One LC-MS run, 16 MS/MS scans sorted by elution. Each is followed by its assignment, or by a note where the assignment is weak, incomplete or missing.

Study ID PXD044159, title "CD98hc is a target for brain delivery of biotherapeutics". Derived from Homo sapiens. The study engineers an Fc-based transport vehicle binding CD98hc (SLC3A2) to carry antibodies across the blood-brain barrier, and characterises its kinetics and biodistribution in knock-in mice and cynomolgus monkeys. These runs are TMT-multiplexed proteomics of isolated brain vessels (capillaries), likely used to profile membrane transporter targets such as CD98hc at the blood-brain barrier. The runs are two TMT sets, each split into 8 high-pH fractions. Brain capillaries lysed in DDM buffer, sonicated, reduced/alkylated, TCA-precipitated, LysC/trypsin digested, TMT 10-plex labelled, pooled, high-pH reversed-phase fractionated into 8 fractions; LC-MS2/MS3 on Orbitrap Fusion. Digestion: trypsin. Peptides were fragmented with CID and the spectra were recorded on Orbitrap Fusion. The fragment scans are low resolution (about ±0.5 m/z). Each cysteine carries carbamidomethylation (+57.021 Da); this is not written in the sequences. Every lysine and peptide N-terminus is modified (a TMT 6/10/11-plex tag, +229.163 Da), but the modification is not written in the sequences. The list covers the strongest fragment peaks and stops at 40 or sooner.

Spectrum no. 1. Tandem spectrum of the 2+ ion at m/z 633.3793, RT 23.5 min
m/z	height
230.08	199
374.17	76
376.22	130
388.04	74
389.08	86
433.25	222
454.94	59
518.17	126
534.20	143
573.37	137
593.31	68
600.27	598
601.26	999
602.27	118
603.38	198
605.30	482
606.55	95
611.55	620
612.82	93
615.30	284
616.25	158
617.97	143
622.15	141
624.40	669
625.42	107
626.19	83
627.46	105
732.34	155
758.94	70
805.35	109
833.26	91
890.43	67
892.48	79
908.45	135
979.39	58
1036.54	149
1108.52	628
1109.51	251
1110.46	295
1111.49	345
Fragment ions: no assignments
Suggested sequence: no reliable match

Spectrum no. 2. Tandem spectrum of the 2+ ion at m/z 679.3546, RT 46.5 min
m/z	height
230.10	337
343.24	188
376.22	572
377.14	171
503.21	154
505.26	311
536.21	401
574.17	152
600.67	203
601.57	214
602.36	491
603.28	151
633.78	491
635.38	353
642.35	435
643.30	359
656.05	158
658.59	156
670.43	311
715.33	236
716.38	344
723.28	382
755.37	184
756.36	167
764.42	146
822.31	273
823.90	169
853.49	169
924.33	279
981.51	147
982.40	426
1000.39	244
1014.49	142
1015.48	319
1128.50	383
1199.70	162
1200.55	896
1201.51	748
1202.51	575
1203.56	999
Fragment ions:
y3 376.22
y4 505.26
y5 602.36
y6 716.38
y10 1000.39
b5 642.35
b7 853.49
b8 982.40
parent-18(2+) 670.43
y3 iso1 377.14
y5 iso1 603.28
Suggested sequence: QAAAANPENSR [0.60]

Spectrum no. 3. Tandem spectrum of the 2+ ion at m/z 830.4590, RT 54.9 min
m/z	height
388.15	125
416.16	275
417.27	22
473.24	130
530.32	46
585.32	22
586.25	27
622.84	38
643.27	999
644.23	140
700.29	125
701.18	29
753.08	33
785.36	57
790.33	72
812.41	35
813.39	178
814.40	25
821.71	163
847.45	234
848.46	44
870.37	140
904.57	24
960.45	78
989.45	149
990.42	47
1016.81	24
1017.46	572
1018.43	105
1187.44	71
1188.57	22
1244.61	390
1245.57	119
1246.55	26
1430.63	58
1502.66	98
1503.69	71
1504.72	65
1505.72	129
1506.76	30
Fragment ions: no assignments
Suggested sequence: unassigned

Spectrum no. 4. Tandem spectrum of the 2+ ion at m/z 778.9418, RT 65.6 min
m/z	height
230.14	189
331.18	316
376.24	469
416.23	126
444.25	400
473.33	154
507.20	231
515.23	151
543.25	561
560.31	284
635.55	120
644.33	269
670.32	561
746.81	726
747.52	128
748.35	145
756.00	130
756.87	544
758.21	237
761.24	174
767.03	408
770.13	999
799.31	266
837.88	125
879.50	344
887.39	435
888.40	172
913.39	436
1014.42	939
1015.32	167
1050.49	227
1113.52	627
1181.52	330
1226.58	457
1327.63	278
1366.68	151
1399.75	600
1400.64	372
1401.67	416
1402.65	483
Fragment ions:
y1 376.24
y2 507.20
y3 670.32
y4 799.31
y5 913.39
y6 1014.42
y7 1113.52
y8 1226.58
b1 331.18
b2 444.25
b3 543.25
b4 644.33
b6 887.39
b7 1050.49
b8 1181.52
a2 416.23
a3 515.23
parent-18(2+) 770.13
b6 iso1 888.40
y6 iso1 1015.32
Suggested sequence: TIVTNEYMK [0.80]; or TVITNEYMK [0.15]

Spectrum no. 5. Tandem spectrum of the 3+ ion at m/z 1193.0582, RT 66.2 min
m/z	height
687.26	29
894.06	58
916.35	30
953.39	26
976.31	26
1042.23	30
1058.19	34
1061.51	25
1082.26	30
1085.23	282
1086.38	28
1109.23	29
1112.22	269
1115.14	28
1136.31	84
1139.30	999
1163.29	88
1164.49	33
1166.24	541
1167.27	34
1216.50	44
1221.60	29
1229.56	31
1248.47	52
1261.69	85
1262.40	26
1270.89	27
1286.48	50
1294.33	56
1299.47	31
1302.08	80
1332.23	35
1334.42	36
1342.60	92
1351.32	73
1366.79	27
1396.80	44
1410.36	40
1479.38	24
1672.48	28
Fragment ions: no assignments
Suggested sequence: no reliable match

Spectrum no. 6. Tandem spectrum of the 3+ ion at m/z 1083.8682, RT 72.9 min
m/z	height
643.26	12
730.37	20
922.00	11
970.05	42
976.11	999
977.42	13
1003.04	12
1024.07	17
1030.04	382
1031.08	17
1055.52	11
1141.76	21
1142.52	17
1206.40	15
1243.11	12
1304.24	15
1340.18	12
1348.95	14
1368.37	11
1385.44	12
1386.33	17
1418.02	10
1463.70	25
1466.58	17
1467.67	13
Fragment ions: no assignments
Suggested sequence: unidentified

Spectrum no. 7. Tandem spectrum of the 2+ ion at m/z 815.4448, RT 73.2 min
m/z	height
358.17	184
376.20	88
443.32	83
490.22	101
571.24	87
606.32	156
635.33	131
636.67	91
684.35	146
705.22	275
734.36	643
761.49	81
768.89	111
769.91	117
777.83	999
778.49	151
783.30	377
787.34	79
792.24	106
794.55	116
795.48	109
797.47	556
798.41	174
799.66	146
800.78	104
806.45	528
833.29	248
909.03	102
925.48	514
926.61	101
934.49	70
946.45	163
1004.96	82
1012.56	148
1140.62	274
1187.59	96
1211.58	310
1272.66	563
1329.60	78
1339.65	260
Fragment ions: no assignments
Suggested sequence: no reliable match

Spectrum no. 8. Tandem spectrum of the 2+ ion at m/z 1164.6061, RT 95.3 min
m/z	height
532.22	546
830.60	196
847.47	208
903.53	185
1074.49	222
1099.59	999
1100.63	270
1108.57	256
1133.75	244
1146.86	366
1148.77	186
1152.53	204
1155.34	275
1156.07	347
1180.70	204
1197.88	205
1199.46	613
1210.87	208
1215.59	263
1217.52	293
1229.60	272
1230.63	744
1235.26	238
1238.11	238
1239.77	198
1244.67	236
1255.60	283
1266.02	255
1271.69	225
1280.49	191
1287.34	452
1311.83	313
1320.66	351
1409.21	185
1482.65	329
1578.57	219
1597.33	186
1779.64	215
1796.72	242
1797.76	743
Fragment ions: no assignments
Suggested sequence: no reliable match

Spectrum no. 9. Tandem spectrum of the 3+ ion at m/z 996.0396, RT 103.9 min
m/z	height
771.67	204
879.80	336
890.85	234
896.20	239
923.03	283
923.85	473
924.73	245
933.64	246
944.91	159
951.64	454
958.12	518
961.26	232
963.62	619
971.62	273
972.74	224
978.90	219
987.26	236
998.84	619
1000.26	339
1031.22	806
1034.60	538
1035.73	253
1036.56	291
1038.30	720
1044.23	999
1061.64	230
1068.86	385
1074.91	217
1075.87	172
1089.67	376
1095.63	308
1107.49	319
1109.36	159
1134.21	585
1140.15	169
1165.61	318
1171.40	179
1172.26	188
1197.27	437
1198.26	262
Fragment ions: no assignments
Suggested sequence: none found

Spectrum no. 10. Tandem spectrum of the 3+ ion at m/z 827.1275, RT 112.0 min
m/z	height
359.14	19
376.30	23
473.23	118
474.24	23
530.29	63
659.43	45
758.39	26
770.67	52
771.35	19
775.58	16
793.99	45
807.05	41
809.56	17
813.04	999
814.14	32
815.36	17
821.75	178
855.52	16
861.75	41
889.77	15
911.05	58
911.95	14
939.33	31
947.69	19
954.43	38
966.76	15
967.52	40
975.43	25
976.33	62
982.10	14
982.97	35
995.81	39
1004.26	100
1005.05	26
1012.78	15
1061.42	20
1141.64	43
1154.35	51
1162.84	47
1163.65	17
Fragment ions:
y1 376.30
y2 473.23
y4 659.43
b15(2+) 911.05
b16(2+) 954.43
b17(2+) 1004.26
y2 iso1 474.24
Suggested sequence: LSGDQITLPTTVDYSSVPK [0.60]

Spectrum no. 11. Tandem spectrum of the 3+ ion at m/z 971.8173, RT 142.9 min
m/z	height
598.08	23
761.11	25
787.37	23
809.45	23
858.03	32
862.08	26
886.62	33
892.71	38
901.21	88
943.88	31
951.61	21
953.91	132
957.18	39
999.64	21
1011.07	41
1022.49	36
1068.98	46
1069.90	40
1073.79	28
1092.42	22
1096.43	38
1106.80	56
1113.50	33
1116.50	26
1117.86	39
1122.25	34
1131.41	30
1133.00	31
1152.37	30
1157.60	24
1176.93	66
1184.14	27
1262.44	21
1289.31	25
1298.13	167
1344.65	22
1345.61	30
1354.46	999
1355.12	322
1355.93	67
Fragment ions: no assignments
Suggested sequence: no confident match

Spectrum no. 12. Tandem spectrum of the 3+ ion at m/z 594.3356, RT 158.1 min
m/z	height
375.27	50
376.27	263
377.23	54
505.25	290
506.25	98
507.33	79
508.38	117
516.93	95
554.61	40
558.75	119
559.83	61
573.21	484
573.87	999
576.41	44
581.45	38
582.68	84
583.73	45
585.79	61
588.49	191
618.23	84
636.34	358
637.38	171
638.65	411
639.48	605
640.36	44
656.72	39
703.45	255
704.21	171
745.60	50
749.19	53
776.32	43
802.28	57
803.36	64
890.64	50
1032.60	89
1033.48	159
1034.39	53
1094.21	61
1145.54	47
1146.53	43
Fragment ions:
y1 376.27
y2 505.25
y3 636.34
y4(2+) 375.27
b5 802.28
b7 1032.60
b7(2+) 516.93
b8 1145.54
b8(2+) 573.21
b9(2+) 638.65
b10(2+) 703.45
y3-18 618.23
y8-18(2+) 581.45
parent-18(3+) 588.49
y1 iso1 377.23
y2 iso1 506.25
y3 iso1 637.38
b8 iso1 1146.53
Suggested sequence: LQMSITEIMEK [0.99]
Backbone bonds with an ion: 5 of 10

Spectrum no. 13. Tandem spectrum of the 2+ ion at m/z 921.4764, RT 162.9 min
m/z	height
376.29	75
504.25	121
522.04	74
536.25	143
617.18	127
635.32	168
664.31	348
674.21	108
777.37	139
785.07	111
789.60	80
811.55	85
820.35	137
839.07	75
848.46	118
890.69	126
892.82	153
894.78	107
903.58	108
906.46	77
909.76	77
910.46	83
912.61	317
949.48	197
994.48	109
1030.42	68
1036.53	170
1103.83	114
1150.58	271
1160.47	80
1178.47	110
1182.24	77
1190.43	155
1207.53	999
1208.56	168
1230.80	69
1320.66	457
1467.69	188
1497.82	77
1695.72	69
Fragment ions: no assignments
Suggested sequence: unknown

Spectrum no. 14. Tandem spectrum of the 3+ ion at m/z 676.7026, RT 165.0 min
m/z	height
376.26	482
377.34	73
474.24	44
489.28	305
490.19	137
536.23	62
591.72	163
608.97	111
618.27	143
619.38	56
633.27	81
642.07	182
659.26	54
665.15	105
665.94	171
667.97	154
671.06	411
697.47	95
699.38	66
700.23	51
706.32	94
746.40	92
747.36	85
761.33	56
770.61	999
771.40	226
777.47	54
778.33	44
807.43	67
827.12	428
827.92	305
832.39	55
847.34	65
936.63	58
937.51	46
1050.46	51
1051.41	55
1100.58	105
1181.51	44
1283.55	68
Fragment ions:
y1 376.26
y2 489.28
y3 618.27
y4 746.40
y5 847.34
y9(2+) 667.97
b2 474.24
b5 807.43
b6 936.63
b7 1050.46
b8 1181.51
b8(2+) 591.72
b9(2+) 642.07
b10(2+) 706.32
b11(2+) 770.61
b12(2+) 827.12
b11-18(2+) 761.33
b9-18(2+) or b9-17(2+) 633.27
y1 iso1 377.34
y2 iso1 490.19
Suggested sequence: MLYGLENMTQELK [0.99]
Backbone bonds with an ion: 10 of 12

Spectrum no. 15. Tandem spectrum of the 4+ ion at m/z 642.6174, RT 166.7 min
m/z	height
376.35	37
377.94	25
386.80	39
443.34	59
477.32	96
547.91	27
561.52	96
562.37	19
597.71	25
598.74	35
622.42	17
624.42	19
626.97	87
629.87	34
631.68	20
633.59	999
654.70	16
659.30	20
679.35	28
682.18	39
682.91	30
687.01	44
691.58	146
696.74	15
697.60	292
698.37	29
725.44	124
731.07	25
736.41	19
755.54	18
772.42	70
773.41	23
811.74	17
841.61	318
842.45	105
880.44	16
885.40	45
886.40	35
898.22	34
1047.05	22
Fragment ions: no assignments
Suggested sequence: not identified

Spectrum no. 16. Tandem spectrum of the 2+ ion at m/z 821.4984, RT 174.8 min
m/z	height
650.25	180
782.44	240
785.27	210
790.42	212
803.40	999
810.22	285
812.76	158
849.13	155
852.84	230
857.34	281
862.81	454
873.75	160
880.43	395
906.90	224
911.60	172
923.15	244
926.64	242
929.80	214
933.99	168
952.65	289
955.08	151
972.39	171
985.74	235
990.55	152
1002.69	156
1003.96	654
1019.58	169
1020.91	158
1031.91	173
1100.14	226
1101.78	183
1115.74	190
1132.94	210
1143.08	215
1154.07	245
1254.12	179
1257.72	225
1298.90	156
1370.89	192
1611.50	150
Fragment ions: no assignments
Suggested sequence: unidentified